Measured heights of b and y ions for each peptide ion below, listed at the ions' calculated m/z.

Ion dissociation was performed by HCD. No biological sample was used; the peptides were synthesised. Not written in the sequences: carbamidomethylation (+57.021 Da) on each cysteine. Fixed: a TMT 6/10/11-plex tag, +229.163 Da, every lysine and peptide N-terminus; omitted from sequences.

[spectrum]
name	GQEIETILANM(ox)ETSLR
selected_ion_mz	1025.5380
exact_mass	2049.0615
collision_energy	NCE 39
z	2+
#M/Z|relative abundance|annotation
175.119|0.56|y1+
287.192|0.34|b1+
288.203|0.11|y2+
375.235|0.18|y3+
415.250|0.36|b2+
476.283|0.35|y4+
544.293|1.00|b3+
605.325|0.14|y5+
657.377|0.42|b4+
786.419|0.56|b5+
887.467|0.54|b6+
1000.551|0.44|b7+
1050.525|0.03|y9+
1113.635|0.32|b8+
1184.672|0.13|b9+
1298.715|0.06|b10+

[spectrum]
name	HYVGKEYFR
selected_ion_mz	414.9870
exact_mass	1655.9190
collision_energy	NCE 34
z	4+
#M/Z|relative abundance|annotation
175.119|0.10|y1+
184.118|0.08|b1++
265.650|0.05|b2++
315.184|0.01|b3++
322.187|0.03|y2+
348.552|0.02|b5+++
367.229|0.64|b1+
391.566|0.02|b6+++
485.251|0.06|y3+
486.279|0.06|y5++
514.790|1.00|y6++
530.292|0.22|b2+
564.324|0.32|y7++
586.845|0.02|b6++
614.293|0.03|y4+
645.856|0.06|y8++

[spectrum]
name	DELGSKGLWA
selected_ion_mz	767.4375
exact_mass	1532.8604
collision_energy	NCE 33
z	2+
#M/Z|relative abundance|annotation
276.134|0.08|y2+
345.197|0.77|b1+
446.240|0.26|y4+
474.240|0.67|b2+
530.821|0.17|y8++
544.821|0.34|b6++
573.332|0.58|b7++
587.324|0.29|b3+
629.874|1.00|b8++
644.345|0.14|b4+
722.914|0.41|b9++
731.377|0.12|b5+
803.498|0.08|y5+
890.530|0.06|y6+
947.551|0.18|y7+
1060.635|0.11|y8+
1145.657|0.02|b7+
1189.678|0.11|y9+
1258.741|0.02|b8+

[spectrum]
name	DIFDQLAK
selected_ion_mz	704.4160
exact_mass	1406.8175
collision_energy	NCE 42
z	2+
#M/Z|relative abundance|annotation
345.197|1.00|b1+
376.276|0.98|y1+
447.313|0.35|y2+
458.281|0.43|b2+
560.397|0.25|y3+
605.350|0.19|b3+
688.456|0.24|y4+
720.377|0.81|b4+
803.482|0.13|y5+
848.435|0.42|b5+
950.551|0.15|y6+
961.519|0.21|b6+

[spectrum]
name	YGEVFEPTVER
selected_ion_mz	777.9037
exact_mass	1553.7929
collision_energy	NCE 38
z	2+
#M/Z|relative abundance|annotation
175.119|0.94|y1+
304.162|0.08|y2+
393.234|0.29|b1+
403.230|0.08|y3+
450.255|0.18|b2+
579.298|0.66|b3+
601.330|1.00|y5+
678.366|0.56|b4+
730.373|0.11|y6+
825.434|0.60|b5+
877.441|0.19|y7+
954.477|0.87|b6+
976.510|0.20|y8+
1152.578|0.13|b8+
1162.574|0.35|y10+
1380.688|0.17|b10+

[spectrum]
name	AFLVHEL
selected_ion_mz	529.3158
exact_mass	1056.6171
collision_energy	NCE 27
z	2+
#M/Z|relative abundance|annotation
132.102|0.02|y1+
261.145|0.04|y2+
301.207|0.03|b1+
398.203|0.27|y3+
399.247|0.89|b5++
448.276|0.06|b2+
463.768|1.00|b6++
497.272|0.03|y4+
561.360|0.24|b3+
660.428|0.87|b4+
797.487|0.11|b5+

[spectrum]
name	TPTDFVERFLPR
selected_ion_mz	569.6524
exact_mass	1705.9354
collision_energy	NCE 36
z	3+
#M/Z|relative abundance|annotation
175.119|0.18|y1+
272.172|0.14|y2+
331.218|0.28|b1+
344.716|0.16|y5++
385.256|0.06|y3+
409.238|0.02|y6++
458.772|0.02|y7++
529.318|0.04|b3+
532.306|1.00|y8++
588.317|0.14|b8++
589.819|0.03|y9++
640.343|0.02|y10++
644.345|0.75|b4+
661.851|0.09|b9++
688.870|0.29|y11++
718.393|0.14|b10++
766.919|0.06|b11++
791.414|0.23|b5+
890.482|0.06|b6+
1019.525|0.04|b7+
1279.679|0.01|y10+